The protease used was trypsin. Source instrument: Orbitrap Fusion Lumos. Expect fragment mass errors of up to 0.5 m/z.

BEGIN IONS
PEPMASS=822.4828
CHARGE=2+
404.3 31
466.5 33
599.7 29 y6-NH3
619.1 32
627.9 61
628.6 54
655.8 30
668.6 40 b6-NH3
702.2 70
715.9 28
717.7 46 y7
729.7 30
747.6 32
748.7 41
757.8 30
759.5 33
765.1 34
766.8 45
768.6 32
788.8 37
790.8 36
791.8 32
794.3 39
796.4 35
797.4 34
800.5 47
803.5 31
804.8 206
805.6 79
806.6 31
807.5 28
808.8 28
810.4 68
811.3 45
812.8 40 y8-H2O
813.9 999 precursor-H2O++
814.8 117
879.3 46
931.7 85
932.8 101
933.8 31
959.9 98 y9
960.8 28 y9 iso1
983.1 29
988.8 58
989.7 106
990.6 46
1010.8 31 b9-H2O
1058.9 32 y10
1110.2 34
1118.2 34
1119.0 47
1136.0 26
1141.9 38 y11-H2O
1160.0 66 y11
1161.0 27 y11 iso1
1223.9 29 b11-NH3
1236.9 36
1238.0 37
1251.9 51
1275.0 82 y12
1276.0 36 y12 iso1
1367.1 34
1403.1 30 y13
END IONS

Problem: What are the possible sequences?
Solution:
1. QLKDTVELTVISIGK - 99%

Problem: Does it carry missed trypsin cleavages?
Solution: Yes: after K3 (1 in all).

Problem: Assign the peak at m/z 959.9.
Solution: Peak m/z 959.9 -> y9: the last 9 residues (ELTVISIGK), charge 1+.